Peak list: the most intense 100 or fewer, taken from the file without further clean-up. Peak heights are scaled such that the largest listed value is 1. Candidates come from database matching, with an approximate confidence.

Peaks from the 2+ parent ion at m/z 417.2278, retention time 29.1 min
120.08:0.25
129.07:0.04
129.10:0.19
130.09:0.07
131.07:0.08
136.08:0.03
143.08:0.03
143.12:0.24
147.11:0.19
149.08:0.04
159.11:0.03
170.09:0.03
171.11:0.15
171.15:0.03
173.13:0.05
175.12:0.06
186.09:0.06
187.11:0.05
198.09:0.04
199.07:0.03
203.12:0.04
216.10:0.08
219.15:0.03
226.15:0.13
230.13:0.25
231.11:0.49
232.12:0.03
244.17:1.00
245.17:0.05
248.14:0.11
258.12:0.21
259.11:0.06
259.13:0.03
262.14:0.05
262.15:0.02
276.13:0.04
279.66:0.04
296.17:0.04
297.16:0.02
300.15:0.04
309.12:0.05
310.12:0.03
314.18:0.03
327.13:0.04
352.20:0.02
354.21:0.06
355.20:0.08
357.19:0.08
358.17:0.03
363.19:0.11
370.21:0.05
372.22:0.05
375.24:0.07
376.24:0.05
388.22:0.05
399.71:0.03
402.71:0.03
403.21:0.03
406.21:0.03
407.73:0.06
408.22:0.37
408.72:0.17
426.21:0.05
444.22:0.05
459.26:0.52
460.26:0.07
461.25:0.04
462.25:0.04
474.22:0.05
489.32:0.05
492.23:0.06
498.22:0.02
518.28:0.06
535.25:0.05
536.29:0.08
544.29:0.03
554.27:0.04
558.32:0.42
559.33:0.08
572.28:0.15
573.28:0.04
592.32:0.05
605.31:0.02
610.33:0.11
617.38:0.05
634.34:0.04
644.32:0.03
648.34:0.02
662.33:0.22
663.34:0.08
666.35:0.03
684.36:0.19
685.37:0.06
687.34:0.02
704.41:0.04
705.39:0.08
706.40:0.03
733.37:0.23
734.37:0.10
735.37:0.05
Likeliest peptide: QFVSQPK
Reliability: high, 99%
Could also be: none found
Modified residues: none; Theoretical neutral mass: 832.4443 Da; Error: -3.9 ppm; Matched intensity: 55%; Bonds covered: 6 of 6; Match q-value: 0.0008; Protein match: BAT2 N-terminal domain-containing protein (AXG93_1487s1160, A0A176WN51); Residues: 1207-1213; Organism: Marchantia polymorpha; Precursor neutral mass: 832.441 Da
Fragment ions:
120.08  imm(F)
129.10  y1-H2O
130.09  y1-NH3
147.11  y1
159.11  internal VS-CO
187.11  internal VS
198.09  internal SQ-H2O
216.10  internal SQ
226.15  y2-H2O
230.13  y4^2+
244.17  y2
245.17  y2 isotope
248.14  a2
258.12  b2-H2O
259.11  b2-NH3
259.13  b2-H2O isotope
276.13  b2
279.66  y5^2+
354.21  y3-H2O
355.20  y3-NH3
357.19  b3-H2O
358.17  b3-NH3
372.22  y3
408.22  prec-H2O^2+
408.72  prec-H2O^2+ isotope
444.22  b4-H2O
459.26  y4
460.26  y4 isotope
558.32  y5
559.33  y5 isotope
572.28  b5-H2O
573.28  b5-H2O isotope
687.34  b6
705.39  y6
706.40  y6 isotope
Probably co-isolated: VAGLETDK (2+), giving b2 171.11, y2 262.14, y3 363.19, y4 492.23, y5 605.31, y6 662.33, y7 733.37

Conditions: Organism of origin: Marchantia polymorpha. Proteolytic enzyme: trypsin. Instrument used: Orbitrap Exploris 480. Fragmentation used: HCD.